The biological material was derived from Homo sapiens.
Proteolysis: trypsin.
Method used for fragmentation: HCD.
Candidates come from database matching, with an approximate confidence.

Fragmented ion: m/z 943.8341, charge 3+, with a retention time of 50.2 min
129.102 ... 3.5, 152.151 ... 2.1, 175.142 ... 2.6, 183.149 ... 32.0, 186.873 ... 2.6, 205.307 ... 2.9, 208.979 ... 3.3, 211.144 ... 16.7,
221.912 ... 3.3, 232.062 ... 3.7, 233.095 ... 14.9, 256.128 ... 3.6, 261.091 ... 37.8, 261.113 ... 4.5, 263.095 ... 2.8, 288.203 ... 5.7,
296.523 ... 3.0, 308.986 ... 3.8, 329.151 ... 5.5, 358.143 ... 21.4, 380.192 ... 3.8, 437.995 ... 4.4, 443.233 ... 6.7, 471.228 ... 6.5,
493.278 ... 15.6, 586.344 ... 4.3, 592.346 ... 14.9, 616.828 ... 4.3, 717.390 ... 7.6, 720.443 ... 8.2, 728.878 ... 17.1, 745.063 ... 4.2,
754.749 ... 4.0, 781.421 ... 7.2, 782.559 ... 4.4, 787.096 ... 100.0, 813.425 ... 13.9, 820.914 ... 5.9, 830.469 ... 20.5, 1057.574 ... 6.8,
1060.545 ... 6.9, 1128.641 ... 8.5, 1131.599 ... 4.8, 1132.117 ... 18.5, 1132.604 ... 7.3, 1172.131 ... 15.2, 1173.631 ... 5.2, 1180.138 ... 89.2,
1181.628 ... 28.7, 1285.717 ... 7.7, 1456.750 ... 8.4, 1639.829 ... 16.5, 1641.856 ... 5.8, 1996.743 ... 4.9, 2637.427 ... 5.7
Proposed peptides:
- MEPIPPNALVKPNANDAQVLMWRPK (90%)
Modified residues: none | Molecular formula: C127H205N35O34S2 | Calculated mass: 2828.4830 Da | Share of listed intensity explained: 42% | Protein's organism: Homo sapiens
Fragment annotation: 586.344 y4, 717.390 y5 +M, 830.469 y6 +L, 1128.641 y9 +AQV, 1639.829 y14, 1131.599 y20++, 1180.138 y21++ +P, 261.091 b2 +ME, 358.143 b3 +P, 471.228 b4 +I, 129.102 y1-H2O, 1173.631 b11-NH3, 233.095 a2, 443.233 a4, 380.192 internal PPNA, 493.278 internal PPNAL, 592.346 internal PPNALV